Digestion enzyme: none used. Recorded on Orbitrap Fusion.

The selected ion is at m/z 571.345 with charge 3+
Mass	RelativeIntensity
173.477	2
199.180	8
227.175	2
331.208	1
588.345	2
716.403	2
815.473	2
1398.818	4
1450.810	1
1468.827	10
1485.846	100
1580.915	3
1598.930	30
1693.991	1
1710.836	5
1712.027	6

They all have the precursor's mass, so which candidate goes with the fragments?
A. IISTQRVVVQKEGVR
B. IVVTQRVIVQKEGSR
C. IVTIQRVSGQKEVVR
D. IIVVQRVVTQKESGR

A, IISTQRVVVQKEGVR.

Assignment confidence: very strong, 99%
Fragment annotation:
- 199.180: a2
- 227.175: b2
- 331.208: y3
- 588.345: y5
- 716.403: y6
- 815.473: y7
- 1398.818: y12
- 1468.827: y13-NH3
- 1485.846: y13
- 1580.915: y14-H2O
- 1598.930: y14